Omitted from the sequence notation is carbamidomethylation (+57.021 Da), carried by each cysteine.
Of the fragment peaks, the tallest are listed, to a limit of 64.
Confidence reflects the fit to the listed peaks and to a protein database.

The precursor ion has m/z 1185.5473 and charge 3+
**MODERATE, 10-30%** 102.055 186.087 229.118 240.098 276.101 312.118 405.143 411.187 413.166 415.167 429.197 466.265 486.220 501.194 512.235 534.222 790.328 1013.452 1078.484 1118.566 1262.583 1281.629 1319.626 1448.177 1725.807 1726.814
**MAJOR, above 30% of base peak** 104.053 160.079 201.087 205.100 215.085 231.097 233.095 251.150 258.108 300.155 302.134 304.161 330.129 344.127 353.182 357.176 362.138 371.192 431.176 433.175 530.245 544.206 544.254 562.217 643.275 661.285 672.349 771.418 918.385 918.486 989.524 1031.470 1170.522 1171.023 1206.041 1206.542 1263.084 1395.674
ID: MTEAEVEQLLAGQEDANGCINYEAFVKHIMSG [near certain]
PTMs: only the fixed ones | Chemical formula: C151H236N40O53S3 | Backbone bonds with an ion: 20 of 31 | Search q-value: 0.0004 | Observed mass: 3553.620 Da
Identified fragments:
544.254: y5
672.349: y6
771.418: y7
918.486: y8
989.524: y9
1118.566: y10
1281.629: y11
1395.674: y12
1725.807: y15
1013.452: y18(2+)
1170.522: y21(2+)
1206.041: y22(2+)
1262.583: y23(2+)
233.095: b2
362.138: b3
433.175: b4
562.217: b5
661.285: b6
790.328: b7
918.385: b8
1031.470: b9
276.101: y3-H2O
215.085: b2-H2O
344.127: b3-H2O
415.167: b4-H2O
544.206: b5-H2O
643.275: b6-H2O
205.100: a2
534.222: a5
186.087: int GQ
201.087: int EA
229.118: int EV
231.097: int TE
240.098: int EQ-H2O
251.150: int HI
258.108: int EQ
300.155: int AEV
302.134: int TEA
312.118: int EAE-H2O
330.129: int EAE
353.182: int EQL-H2O
357.176: int VEQ
371.192: int EQL
429.197: int EAEV
431.176: int TEAE
486.220: int EVEQ
102.055: E immonium
104.053: M immonium
1171.023: y21(2+) 13C
1206.542: y22(2+) 13C
1263.084: y23(2+) 13C
1726.814: y15 13C

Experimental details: organism=Homo sapiens. Experimental condition: material: right atrium biopsy; clinical group: mitral valve regurgitation; fraction: 4. Proteolysis: trypsin. The spectra come from Q Exactive, and fragmentation was by HCD.